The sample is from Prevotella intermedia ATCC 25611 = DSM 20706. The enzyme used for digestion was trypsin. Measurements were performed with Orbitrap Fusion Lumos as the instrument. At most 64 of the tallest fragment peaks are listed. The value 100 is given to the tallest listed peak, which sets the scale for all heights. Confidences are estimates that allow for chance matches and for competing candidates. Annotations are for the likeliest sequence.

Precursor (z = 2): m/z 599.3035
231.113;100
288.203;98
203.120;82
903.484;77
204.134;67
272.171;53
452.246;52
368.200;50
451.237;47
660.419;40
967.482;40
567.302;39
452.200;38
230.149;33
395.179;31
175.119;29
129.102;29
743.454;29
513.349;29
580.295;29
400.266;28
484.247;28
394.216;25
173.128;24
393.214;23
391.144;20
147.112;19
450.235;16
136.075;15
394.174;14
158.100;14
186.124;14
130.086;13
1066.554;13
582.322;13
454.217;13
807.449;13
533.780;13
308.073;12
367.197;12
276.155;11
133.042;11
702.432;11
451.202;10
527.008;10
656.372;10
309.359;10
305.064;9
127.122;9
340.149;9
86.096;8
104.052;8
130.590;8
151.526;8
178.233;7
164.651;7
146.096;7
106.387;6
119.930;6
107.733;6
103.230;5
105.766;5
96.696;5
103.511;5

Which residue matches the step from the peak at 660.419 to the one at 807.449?
It works out to 147.030, which fits methionine (M) with oxidation (residue mass 147.035).

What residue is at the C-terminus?
The residue is arginine (R).

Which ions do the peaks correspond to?
86.096: Imm-L/I; 104.052: Imm-M; 133.042: Imm-C(cam); 175.119: y1; 203.120: a2; 231.113: b2; 272.171: y2; 391.144: b3; 400.266: y3; 452.246: y7-CH4SO(2+); 484.247: y7(2+); 513.349: y4; 533.780: y8(2+); 567.302: precursor-CH4SO(2+); 660.419: y5; 743.454: y6-CH4SO; 807.449: y6; 903.484: y7-CH4SO; 967.482: y7; 1066.554: y8

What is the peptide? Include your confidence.
MVC[+57.0215]M[+15.9949]FIKPR
Probability: 90%
Other candidates: -

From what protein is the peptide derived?
Na+/Pi-cotransporter (CTM53_05810, A0A0S3UJX0), residues 327 to 335; number of other genes with the same peptide: 6.